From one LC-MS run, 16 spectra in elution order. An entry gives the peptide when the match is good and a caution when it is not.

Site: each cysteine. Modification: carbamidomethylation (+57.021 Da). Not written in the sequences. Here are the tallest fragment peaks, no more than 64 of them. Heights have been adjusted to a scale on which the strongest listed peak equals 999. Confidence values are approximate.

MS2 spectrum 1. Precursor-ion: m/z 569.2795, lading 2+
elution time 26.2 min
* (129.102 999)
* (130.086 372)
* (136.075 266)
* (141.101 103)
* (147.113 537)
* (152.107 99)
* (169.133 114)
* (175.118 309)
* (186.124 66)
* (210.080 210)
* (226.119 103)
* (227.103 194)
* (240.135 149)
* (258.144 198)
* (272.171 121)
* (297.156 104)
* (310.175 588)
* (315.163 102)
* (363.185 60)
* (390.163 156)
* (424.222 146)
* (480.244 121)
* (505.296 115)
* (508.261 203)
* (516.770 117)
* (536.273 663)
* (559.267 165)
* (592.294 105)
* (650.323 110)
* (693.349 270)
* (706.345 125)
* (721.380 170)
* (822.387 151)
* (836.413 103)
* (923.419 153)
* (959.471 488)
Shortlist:
1. GGVTETTQTDK with an M+1 precursor	very high
PTMs: none
Precursor neutral mass: 1136.544 Da (M+1 peak)
Fragment ions: y1-H2O at 129.102, y1-NH3 at 130.086, y1 at 147.113, a3 at 186.124, int. GVT-H2O at 240.135, int. GVT at 258.144, b4-H2O at 297.156, b4 at 315.163, y3 at 363.185, y5 at 592.294, y6 at 693.349, y7 at 822.387, y8 at 923.419

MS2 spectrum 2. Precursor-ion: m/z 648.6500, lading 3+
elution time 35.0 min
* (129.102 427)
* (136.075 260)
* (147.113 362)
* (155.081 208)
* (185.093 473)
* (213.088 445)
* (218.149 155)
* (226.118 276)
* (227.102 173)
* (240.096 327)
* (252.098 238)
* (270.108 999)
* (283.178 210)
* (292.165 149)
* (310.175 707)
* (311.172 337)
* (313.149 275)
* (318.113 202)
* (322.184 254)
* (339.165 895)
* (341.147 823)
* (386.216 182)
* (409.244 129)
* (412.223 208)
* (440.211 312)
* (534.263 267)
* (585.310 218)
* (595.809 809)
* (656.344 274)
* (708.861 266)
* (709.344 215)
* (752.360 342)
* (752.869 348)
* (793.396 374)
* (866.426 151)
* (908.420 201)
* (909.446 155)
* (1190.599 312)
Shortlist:
1. DPGAVSPEPGKDHAAQGPGR with an M+1 precursor	very high
PTMs: none
Precursor neutral mass: 1942.928 Da (M+1 peak)
Fragment ions: int. PG at 155.081, a2 at 185.093, b2 at 213.088, int. PGA at 226.118, int. PE at 227.102, b3-H2O at 252.098, b3 at 270.108, int. PGK at 283.178, a4 at 313.149, b4 at 341.147, y4 at 386.216, b5 at 440.211, y6 at 585.310, y12 2+ at 595.809, y7 at 656.344, y14 2+ at 708.861, y15 2+ at 752.360, y8 at 793.396, y9 at 908.420, y12 at 1190.599

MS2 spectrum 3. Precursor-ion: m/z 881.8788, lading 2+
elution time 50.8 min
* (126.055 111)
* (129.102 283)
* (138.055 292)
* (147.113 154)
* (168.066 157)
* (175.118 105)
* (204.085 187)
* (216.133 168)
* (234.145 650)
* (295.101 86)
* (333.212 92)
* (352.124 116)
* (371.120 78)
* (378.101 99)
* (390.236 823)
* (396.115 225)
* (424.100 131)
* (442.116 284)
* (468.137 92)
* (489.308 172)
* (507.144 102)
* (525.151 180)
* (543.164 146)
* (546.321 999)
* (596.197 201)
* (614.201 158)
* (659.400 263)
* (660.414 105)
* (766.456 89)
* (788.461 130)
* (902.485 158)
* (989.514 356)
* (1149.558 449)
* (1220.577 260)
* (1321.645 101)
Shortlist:
1. GDN(-nh3)GDTACSNEIGVGVSK	moderate
Precursor neutral mass: 1761.743 Da
Fragment ions: y1-H2O at 129.102, y1 at 147.113, y2-H2O at 216.133, y2 at 234.145, y3 at 333.212, int. N(-nh3)GDT at 371.120, y4 at 390.236, b5 at 442.116, y5 at 489.308, b6-H2O at 525.151, b6 at 543.164, y6 at 546.321, b7-H2O at 596.197, b7 at 614.201, y7 at 659.400, y8 at 788.461, y9 at 902.485, y10 at 989.514, y11 at 1149.558, y12 at 1220.577, y13 at 1321.645

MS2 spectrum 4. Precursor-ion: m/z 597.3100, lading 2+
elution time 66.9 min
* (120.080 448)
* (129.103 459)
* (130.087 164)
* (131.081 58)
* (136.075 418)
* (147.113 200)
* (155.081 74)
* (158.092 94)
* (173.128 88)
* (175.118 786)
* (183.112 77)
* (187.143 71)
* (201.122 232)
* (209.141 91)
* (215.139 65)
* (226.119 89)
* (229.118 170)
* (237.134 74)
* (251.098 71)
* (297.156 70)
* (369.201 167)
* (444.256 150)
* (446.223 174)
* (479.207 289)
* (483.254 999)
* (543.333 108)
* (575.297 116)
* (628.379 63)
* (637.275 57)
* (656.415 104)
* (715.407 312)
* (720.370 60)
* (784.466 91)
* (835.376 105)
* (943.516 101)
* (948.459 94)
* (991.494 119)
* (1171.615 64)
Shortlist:
1. LDIDSAPITAR, carrying a sodium ion in place of a proton (+21.982 Da) at an undetermined site	high
Precursor neutral mass: 1192.605 Da
Fragment ions: y1-NH3 at 158.092, y1 at 175.118, b2 at 251.098, b4 at 479.207, y6 at 628.379, b6 at 637.275, y7 at 715.407, y9 at 943.516, b9 at 948.459

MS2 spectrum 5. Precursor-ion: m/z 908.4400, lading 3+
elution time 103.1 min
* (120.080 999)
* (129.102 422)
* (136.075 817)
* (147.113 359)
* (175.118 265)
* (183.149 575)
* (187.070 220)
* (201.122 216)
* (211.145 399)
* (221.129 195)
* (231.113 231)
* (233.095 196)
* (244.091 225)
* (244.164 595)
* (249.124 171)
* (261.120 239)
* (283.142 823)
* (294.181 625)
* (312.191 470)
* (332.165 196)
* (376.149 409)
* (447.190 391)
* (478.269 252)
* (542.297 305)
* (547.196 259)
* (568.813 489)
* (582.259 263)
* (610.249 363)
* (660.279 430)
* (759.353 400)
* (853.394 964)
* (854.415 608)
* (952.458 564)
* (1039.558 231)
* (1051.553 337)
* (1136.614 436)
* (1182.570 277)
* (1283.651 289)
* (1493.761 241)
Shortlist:
1. TSDQDLVVDAGQPLTMVVPYDAYPK with an M+1 precursor	moderate
2. TSDQDLVVDAGQ(deam)PLTMVVPYDAYPK	very low
The 1 Da shift has two readings: isotope or deamidation.
Precursor neutral mass: 2722.298 Da (M+1 peak)
Fragment ions (first sequence): y1-H2O at 129.102, immonium Y at 136.075, y1 at 147.113, int. DAG at 244.091, y2 at 244.164, int. PLT-H2O at 294.181, int. PLT at 312.191, int. TMV at 332.165, int. PYD at 376.149, y4 at 478.269, int. PLTMV at 542.297, b5 at 547.196, int. PYDAY at 610.249, b6 at 660.279, b7 at 759.353, y7 at 853.394, y8 at 952.458, y9 at 1051.553, y10 at 1182.570, y11 at 1283.651, y13 at 1493.761

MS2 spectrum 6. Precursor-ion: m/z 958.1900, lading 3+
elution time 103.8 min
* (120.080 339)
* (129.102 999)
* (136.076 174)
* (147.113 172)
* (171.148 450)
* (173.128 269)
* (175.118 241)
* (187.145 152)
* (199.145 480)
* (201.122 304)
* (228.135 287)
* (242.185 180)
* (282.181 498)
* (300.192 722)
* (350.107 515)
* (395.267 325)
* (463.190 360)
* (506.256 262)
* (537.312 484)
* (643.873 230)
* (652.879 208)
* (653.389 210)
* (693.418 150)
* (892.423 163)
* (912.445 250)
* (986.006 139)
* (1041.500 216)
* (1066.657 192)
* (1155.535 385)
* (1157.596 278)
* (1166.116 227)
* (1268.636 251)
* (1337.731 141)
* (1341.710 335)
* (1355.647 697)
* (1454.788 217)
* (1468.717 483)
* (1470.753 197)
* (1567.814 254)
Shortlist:
1. VVTLKPTVLDHTVISLNEGEQYLFR with an M+1 precursor	very high
PTMs: none
Precursor neutral mass: 2871.548 Da (M+1 peak)
Fragment ions: immonium F at 120.080, immonium Y at 136.076, a2 at 171.148, int. VT-CO at 173.128, y1 at 175.118, b2 at 199.145, int. VT at 201.122, int. LN at 228.135, int. LK at 242.185, b3-H2O at 282.181, b3 at 300.192, b4-H2O at 395.267, b12-H2O 2+ at 643.873, b12 2+ at 652.879, b13-H2O 2+ at 693.418, y7 at 912.445, y8 at 1041.500, b10 at 1066.657, y9 at 1155.535, y20-NH3 2+ at 1157.596, y20 2+ at 1166.116, y10 at 1268.636, y11 at 1355.647, y12 at 1468.717, y13 at 1567.814

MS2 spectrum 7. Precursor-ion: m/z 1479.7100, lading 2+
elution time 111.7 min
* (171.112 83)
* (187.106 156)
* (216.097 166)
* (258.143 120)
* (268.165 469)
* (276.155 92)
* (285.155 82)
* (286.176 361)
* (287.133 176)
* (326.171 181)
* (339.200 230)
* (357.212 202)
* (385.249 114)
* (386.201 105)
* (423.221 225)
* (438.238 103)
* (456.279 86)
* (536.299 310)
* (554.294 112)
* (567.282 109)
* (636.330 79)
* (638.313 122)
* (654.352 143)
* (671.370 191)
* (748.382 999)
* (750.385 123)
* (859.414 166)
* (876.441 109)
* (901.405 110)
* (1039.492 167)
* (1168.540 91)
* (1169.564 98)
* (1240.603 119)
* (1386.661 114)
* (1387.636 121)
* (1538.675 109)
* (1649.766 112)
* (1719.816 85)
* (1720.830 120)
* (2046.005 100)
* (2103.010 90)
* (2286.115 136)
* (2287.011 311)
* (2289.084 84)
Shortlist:
1. VSVVANTPSGPVEAFDFAEYQPDLFEK with an M+2 precursor	low
2. VSVVAN(deam)TPSGPVEAFDFAEYQPDLFEK with an M+1 precursor	very low
The 1 Da shift has two readings: isotope or deamidation.
Precursor neutral mass: 2957.405 Da (M+2 peak)
Fragment ions (first sequence): int. VA at 171.112, b2 at 187.106, int. NT at 216.097, y2-H2O at 258.143, b3-H2O at 268.165, y2 at 276.155, int. VAN at 285.155, b3 at 286.176, int. ANT at 287.133, int. PVE at 326.171, int. SVVA at 357.212, b4 at 385.249, int. VANT at 386.201, y3 at 423.221, b5 at 456.279, y4 at 536.299, b7-NH3 at 654.352, b7 at 671.370, y6 at 748.382, y7-NH3 at 859.414, y7 at 876.441, y8 at 1039.492, y9 at 1168.540, y11 at 1386.661, y14 at 1719.816, y14 isotope at 1720.830, b22-NH3 at 2289.084

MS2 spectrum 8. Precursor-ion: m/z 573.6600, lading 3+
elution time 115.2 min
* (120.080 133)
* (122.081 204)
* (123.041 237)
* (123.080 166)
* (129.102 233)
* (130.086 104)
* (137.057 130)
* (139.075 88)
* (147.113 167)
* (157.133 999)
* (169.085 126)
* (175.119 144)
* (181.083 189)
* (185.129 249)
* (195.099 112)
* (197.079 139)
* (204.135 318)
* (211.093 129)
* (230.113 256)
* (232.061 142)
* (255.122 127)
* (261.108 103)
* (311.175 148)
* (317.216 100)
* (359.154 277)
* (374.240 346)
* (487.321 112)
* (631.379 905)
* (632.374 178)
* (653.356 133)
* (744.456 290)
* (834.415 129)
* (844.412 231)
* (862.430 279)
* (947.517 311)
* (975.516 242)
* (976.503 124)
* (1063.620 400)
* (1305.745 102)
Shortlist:
1. AITQELPSLLGSIGLGK and a sodium ion in place of a proton (+21.982 Da), position not fixed by the fragments	high
Precursor neutral mass: 1717.958 Da
Fragment ions: y1-H2O at 129.102, y1-NH3 at 130.086, y1 at 147.113, a2 at 157.133, b2 at 185.129, y2 at 204.135, int. TQ at 230.113, y3 at 317.216, y4 at 374.240, y5 at 487.321, y7 at 631.379, y8 at 744.456, b8-H2O at 844.412, b8 at 862.430, a9 at 947.517, b9 at 975.516, y13 at 1305.745

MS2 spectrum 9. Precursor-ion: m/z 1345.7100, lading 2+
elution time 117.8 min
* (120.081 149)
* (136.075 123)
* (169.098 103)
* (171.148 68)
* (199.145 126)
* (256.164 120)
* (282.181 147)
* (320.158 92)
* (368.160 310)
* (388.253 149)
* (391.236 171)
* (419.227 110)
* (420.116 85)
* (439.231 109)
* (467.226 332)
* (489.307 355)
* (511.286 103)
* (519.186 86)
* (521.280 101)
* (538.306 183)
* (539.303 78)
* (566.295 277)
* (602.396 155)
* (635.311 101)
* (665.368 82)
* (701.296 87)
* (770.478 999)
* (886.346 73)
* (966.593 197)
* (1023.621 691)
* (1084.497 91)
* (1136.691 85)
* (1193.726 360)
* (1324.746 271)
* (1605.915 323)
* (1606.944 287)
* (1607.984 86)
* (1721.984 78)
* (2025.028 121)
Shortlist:
1. VVGYFVSGCDPAIMGIGPVPAITGALK with an M+1 precursor	very high
PTMs: only the fixed ones
Precursor neutral mass: 2689.405 Da (M+1 peak)
Fragment ions: immonium F at 120.081, immonium Y at 136.075, int. PA at 169.098, a2 at 171.148, b2 at 199.145, b3 at 256.164, int. PAI at 282.181, int. VGY at 320.158, int. GYF at 368.160, y4 at 388.253, a4 at 391.236, b4 at 419.227, int. SGCD at 420.116, int. VGYF at 467.226, y5 at 489.307, int. PAITGA at 511.286, b5 at 566.295, y6 at 602.396, b6 at 665.368, y8 at 770.478, y10 at 966.593, y11 at 1023.621, b10 at 1084.497, y12 at 1136.691, y13 at 1193.726, y14 at 1324.746, y17 at 1605.915, y21 at 2025.028

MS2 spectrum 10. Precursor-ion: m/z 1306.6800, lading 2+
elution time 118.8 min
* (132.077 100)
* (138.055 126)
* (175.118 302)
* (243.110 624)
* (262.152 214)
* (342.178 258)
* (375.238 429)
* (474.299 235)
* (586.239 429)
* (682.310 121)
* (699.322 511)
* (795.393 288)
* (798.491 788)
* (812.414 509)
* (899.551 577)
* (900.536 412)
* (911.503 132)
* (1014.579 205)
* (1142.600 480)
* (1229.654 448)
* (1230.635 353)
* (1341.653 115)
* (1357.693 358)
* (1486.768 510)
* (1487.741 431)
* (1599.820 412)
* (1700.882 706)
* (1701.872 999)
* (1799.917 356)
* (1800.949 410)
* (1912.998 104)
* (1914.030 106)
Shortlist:
1. NQVEDLLVTLEQSGADTPQVVLSR with an M+1 precursor	very high
PTMs: none
Precursor neutral mass: 2611.345 Da (M+1 peak)
Fragment ions: y1 at 175.118, b2 at 243.110, y2 at 262.152, b3 at 342.178, y3 at 375.238, y4 at 474.299, b5 at 586.239, b6-NH3 at 682.310, b6 at 699.322, b7-NH3 at 795.393, y7 at 798.491, b7 at 812.414, y11 at 1142.600, y12 at 1229.654, y13 at 1357.693, y14 at 1486.768, y15 at 1599.820, y16 at 1700.882, y16 isotope at 1701.872, y17 at 1799.917, y18 at 1912.998

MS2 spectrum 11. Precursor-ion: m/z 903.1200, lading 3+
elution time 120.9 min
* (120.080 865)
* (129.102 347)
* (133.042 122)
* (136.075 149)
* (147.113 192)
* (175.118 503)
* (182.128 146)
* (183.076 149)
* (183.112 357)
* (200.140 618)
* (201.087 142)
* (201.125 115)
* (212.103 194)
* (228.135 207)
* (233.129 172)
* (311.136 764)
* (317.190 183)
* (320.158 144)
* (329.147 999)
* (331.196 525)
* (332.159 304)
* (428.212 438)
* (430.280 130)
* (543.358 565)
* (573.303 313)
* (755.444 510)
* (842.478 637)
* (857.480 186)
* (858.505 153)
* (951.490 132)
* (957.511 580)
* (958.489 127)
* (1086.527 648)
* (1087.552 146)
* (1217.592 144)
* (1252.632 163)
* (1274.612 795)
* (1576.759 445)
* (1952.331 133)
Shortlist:
1. EAQVPYALQTFAIGMEDSPDLLAAR with an M+1 precursor	very high
PTMs: none
Precursor neutral mass: 2706.338 Da (M+1 peak)
Fragment ions: immonium F at 120.080, immonium Y at 136.075, y1 at 175.118, b2-H2O at 183.076, int. QV-CO at 200.140, b2 at 201.087, int. QV at 228.135, b3-H2O at 311.136, y3 at 317.190, b3 at 329.147, int. PYA at 332.159, b4 at 428.212, y4 at 430.280, y5 at 543.358, int. PYALQ at 573.303, y7 at 755.444, y8 at 842.478, y9 at 957.511, y10 at 1086.527, y11 at 1217.592, y12 at 1274.612

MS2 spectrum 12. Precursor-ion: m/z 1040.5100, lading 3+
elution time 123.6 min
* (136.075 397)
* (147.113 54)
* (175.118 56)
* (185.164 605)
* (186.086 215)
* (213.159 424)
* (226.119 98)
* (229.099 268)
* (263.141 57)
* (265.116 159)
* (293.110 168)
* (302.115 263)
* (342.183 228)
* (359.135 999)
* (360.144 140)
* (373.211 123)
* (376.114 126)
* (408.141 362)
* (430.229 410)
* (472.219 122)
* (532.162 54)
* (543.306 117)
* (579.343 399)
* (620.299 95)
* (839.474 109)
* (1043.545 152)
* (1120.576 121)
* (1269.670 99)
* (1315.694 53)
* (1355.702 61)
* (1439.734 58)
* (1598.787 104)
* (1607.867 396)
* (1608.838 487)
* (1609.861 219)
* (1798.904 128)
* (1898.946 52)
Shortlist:
1. IVYEDMEPMIVTVQDALQHESFIGPEK with an M+1 precursor	high
PTMs: none
Precursor neutral mass: 3118.508 Da (M+1 peak)
Fragment ions: immonium Y at 136.075, y1 at 147.113, a2 at 185.164, b2 at 213.159, int. PMI at 342.183, y3 at 373.211, int. YED at 408.141, y4 at 430.229, y5 at 543.306, b5 at 620.299, y12 at 1355.702, y14 at 1598.787, y16 at 1798.904

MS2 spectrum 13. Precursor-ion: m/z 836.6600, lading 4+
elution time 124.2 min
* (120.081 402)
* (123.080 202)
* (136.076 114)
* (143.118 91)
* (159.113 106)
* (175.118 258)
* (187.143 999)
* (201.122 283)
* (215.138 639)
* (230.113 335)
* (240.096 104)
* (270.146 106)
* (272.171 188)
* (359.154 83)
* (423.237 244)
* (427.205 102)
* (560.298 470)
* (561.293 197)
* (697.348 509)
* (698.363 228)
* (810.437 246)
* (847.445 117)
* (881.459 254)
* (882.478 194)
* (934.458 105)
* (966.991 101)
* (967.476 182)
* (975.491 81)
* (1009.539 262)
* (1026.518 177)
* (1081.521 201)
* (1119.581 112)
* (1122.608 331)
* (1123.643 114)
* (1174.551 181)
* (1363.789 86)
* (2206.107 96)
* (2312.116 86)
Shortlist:
1. TLLDN(deam)TCSSLSVTQEEAEQLLQALHHFTR with an M+1 precursor	very low
2. TLLDNTCSSLSVTQEEAEQ(deam)LLQALHHFTR with an M+1 precursor	very low
3. TLLDNTCSSLSVTQEEAEQLLQALHHFTR with an M+2 precursor	very low
4. TLLDNTCSSLSVTQ(deam)EEAEQLLQALHHFTR with an M+1 precursor	very low
The 1 Da shift has two readings: isotope or deamidation.
Precursor neutral mass: 3342.611 Da (M+1 peak)
Fragment ions (first sequence): immonium F at 120.081, y1 at 175.118, a2 at 187.143, int. SL at 201.122, b2 at 215.138, int. TQ at 230.113, int. TQE at 359.154, y3 at 423.237, y4 at 560.298, y5 at 697.348, y6 at 810.437, y7 at 881.459, y16-NH3 2+ at 966.991, y25 3+ at 967.476, y16 2+ at 975.491, y8 at 1009.539, y9 at 1122.608

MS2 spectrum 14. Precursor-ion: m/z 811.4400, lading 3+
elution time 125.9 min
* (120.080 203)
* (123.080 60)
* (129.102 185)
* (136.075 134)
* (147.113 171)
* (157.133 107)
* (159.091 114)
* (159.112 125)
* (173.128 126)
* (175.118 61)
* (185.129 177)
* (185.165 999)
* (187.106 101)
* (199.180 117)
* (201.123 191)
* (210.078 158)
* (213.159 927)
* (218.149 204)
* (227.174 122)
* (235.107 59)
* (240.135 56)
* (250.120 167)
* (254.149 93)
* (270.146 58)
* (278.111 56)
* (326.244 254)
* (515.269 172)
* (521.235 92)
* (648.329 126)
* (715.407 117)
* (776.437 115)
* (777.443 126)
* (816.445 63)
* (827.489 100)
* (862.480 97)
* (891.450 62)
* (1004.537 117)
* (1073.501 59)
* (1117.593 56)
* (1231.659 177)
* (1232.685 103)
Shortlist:
1. VLLASVEEATWNLLDKGEMIAK with an M+2 precursor	high
PTMs: none
Precursor neutral mass: 2431.298 Da (M+2 peak)
Fragment ions: y1-H2O at 129.102, y1 at 147.113, int. LA-CO at 157.133, immonium W at 159.091, int. SV-CO at 159.112, int. LA at 185.129, a2 at 185.165, int. SV at 187.106, int. LL-CO at 199.180, y2-NH3 at 201.123, b2 at 213.159, y2 at 218.149, int. LL at 227.174, b3 at 326.244, y6 at 648.329, y7 at 776.437, y7 isotope at 777.443, y8 at 891.450, y9 at 1004.537, y11 at 1231.659

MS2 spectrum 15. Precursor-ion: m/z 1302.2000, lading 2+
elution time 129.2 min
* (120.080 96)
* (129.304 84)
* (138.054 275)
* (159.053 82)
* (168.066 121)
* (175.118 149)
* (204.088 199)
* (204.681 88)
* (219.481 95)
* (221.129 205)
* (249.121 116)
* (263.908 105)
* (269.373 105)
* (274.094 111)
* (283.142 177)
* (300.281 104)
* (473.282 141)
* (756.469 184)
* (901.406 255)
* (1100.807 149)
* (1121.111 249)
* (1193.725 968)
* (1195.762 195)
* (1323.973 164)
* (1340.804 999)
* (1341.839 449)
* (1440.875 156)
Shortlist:
1. TFIPGQGNNAYVFPGVALGIIAGGIR with an M+1 precursor	low
2. TFIPGQGNN(deam)AYVFPGVALGIIAGGIR	very low
3. TFIPGQGN(deam)NAYVFPGVALGIIAGGIR	very low
The 1 Da shift has two readings: isotope or deamidation.
Precursor neutral mass: 2602.385 Da (M+1 peak)
Fragment ions (first sequence): immonium F at 120.080, y1 at 175.118, a2 at 221.129, b2 at 249.121, y5 at 473.282, y8 at 756.469, y23 2+ at 1121.111, y13 at 1193.725, y14 at 1340.804

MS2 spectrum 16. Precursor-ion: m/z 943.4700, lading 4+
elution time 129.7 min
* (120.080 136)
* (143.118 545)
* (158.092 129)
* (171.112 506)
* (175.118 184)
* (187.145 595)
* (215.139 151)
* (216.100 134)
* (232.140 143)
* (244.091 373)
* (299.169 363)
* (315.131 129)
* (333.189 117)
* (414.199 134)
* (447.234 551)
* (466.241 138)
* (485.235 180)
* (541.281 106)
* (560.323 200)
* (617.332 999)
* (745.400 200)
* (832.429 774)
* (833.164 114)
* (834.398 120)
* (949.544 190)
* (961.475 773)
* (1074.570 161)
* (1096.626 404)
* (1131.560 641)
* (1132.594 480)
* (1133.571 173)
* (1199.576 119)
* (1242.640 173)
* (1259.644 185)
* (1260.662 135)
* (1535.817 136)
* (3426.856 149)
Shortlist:
1. GLQDAGQGAPAHAGLAELGHMLAQTLQGLESQGINTGR with an M+3 precursor	low
2. GLQDAGQGAPAHAGLAELGHMLAQ(deam)TLQGLESQGINTGR with an M+2 precursor	very low
3. GLQDAGQ(deam)GAPAHAGLAELGHMLAQTLQGLESQGINTGR with an M+2 precursor	very low
The 1 Da shift has two readings: isotope or deamidation.
Precursor neutral mass: 3769.851 Da (M+3 peak)
Fragment ions (first sequence): a2 at 143.118, y1-NH3 at 158.092, b2 at 171.112, y1 at 175.118, int. TL-CO at 187.145, int. TL at 215.139, int. SQ at 216.100, y2 at 232.140, int. QD at 244.091, b3 at 299.169, int. QDA at 315.131, y3 at 333.189, b4 at 414.199, y4 at 447.234, b5 at 485.235, y5 at 560.323, y6 at 617.332, y7 at 745.400, y8 at 832.429, y9 at 961.475, y10 at 1074.570, y11 at 1131.560, y12 at 1259.644, y24-NH3 2+ at 1260.662

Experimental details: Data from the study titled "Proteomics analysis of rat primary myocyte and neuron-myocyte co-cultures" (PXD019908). This one is from Rattus norvegicus. The study asks how sympathetic neurons affect cardiomyocyte network dynamics and conduction, using neonatal rat cardiomyocyte monocultures and sympathetic stellate neuron–cardiomyocyte co-cultures. Label-free proteomics compared co-cultures with myocyte monocultures. Only the co-culture runs are in this set. For digestion, trypsin was used. The data come from Q Exactive.